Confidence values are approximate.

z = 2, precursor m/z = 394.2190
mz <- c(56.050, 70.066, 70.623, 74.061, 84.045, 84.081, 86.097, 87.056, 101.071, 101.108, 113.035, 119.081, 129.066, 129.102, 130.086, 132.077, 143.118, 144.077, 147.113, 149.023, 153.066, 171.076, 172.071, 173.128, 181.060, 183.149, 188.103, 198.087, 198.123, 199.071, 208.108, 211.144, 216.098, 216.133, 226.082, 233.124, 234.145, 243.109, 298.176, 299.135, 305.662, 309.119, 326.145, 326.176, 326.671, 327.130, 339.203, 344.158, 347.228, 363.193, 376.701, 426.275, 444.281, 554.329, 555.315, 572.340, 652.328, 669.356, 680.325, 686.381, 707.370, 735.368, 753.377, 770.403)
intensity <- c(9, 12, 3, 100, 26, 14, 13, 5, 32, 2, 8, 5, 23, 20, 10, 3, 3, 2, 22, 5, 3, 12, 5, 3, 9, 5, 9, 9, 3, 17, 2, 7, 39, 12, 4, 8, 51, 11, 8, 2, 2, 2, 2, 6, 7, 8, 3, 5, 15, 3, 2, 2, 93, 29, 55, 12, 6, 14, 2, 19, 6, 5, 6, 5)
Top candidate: TNQPLSK
Match probability: 99%
Not ruled out: nothing close
Molecular formula: C33H58N10O12 | Calculated monoisotopic mass: 786.4236 Da | Precursor mass error: -0.2 ppm | Bonds covered: 6 of 6
Identified fragments: 70.07 (Imm-P) | 74.06 (a1) | 84.05 (Imm-Q-NH3) | 84.08 (Imm-K-NH3) | 86.10 (Imm-L/I) | 87.06 (Imm-N) | 101.07 (Imm-Q) | 101.11 (Imm-K) | 129.10 (y1-H2O) | 130.09 (y1-NH3) | 147.11 (y1) | 183.15 (PL-CO internal) | 188.10 (a2) | 198.09 (b2-H2O) | 199.07 (b2-NH3) | 211.14 (PL internal) | 216.10 (b2) | 216.13 (y2-H2O) | 234.15 (y2) | 243.11 (NQ internal) | 298.18 (PLS internal) | 326.15 (b3-H2O) | 327.13 (b3-NH3) | 339.20 (QPL internal) | 344.16 (b3) | 347.23 (y3) | 426.28 (y4-H2O) | 444.28 (y4) | 554.33 (y5-H2O) | 555.32 (y5-NH3) | 572.34 (y5) | 669.36 (y6-NH3) | 686.38 (y6)

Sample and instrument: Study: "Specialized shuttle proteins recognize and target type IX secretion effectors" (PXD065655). Species: Flavobacterium johnsoniae. Sample conditions: strain: CJ1827 (streptomycin-resistant derivative of ATCC 17061); material: cell lysate; medium: Casitone Yeast Extract (CYE); extract: anti-GFP co-immunoprecipitation after DSSO cross-linking. Digestion was done with trypsin. The instrument used was Q Exactive Plus. Note that fragments of known charge are reported as if singly charged.